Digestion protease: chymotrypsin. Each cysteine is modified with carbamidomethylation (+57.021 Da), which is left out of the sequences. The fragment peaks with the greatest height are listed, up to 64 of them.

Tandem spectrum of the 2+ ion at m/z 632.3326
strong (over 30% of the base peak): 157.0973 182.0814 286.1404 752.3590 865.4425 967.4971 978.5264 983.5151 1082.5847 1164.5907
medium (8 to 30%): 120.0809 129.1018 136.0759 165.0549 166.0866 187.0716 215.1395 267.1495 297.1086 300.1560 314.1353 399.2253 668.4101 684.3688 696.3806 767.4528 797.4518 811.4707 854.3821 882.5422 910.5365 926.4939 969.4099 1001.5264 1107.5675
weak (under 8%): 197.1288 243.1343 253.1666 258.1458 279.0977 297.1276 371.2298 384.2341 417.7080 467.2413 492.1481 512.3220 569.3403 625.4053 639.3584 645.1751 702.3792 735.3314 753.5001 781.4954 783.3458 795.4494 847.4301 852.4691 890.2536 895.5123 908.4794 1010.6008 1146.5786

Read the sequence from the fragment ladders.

For precursor m/z 632.3326 and charge 2+: neutral mass 1262.651 Da.

y series read C-terminus first; origin at water plus a proton (19.018):
y1 182.0814: +163.0636 = Y
y2 297.1086: +115.0272 = D
y ion 752.3590: +455.2504 = residues not identified by this step
y ion 865.4425: +113.0835 = L/I
y ion 978.5264: +113.0839 = L/I
y ion 1107.5675: +129.0411 = E
y ion 1164.5907: +57.0232 = G
Subtracting the last y ion from MH+: 99.07 = V

Beginning at a proton (1.007), read the b ions from the N-terminus:
b ion 157.0973: +156.0900 = possibly R, or G + V (order not shown)
b ion 286.1404: +129.0431 = E
b ion 399.2253: +113.0849 = L/I
b ion 668.4101: +269.1848 = possibly L/I + R (order not shown)
b ion 781.4954: +113.0853 = L/I
b ion 910.5365: +129.0411 = E
b ion 1082.5847: +172.0482 = possibly D + G (order not shown)
Whole peptide (MH+, less water) minus the last b ion: 163.06 = Y

Between the cleavages of b 668.4101 and y 752.3590, by the precursor mass: 156.10 = R
Between the cleavages of b 910.5365 and y 297.1086, by the precursor mass: 57.02 = G

Result: VGEIIRLEGDY, 1262.651 Da (calculated). Note that the steps do not separate L from I.

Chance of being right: 0.99
Fragment assignments: 129.1018: a2, 136.0759: immonium Y, 157.0973: b2, 182.0814: y1, 187.0716: internal-GE, 215.1395: internal-EI-CO, 243.1343: internal-EI, 258.1458: a3, 279.0977: y2-H2O, 286.1404: b3, 297.1086: y2, 300.1560: internal-GEI, 371.2298: a4, 399.2253: b4, 512.3220: internal-EIIR, 668.4101: b6, 735.3314: y6-NH3, 752.3590: y6, 753.5001: a7, 781.4954: b7, 847.4301: y7-H2O, 865.4425: y7, 882.5422: a8, 910.5365: b8, 978.5264: y8, 1082.5847: b10, 1107.5675: y9, 1146.5786: y10-H2O, 1164.5907: y10